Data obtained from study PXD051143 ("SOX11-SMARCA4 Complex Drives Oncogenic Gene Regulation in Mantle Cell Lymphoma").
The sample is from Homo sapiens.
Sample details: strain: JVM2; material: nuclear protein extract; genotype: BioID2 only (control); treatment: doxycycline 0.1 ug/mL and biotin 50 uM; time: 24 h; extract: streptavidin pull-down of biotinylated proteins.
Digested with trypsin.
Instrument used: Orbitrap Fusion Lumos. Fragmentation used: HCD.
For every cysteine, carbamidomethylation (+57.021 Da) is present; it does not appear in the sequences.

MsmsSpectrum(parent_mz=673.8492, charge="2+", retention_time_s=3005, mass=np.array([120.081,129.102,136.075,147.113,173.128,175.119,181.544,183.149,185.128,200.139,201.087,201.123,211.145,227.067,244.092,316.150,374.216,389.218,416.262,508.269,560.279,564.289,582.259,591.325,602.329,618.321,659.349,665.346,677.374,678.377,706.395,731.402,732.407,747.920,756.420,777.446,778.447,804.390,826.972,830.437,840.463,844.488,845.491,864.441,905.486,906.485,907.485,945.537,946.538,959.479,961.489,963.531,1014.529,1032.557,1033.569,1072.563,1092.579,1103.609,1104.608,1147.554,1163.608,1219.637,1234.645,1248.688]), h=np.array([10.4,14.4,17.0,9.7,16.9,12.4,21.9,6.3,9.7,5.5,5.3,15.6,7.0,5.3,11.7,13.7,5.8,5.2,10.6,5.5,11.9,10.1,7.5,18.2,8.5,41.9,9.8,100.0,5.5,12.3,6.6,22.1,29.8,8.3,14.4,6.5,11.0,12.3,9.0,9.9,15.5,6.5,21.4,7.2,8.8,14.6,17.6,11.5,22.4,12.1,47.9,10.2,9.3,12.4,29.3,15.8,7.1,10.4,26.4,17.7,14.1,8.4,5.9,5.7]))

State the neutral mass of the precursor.
1345.684 Da [(m/z − 1.00728) × 2].

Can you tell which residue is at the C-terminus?
Residue: arginine (R).

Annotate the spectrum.
175.119 = y1; 227.067 = b2-17; 244.092 = b2; 316.150 = internal ISD; 416.262 = y3; 508.269 = y9-17^2+; 618.321 = y5; 731.402 = y6; 844.488 = y7; 945.537 = y8; 1103.609 = y10

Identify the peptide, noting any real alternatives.
QDASTLISDLQR
Assignment confidence: 99%
Other contenders: none
Probably mixed in: QFLEVELDQAR (2+, m/z 674.35): 374.216 = y3; 389.218 = b3; 602.329 = y5; 830.437 = y7; 959.479 = y8; 1072.563 = y9; 1219.637 = y10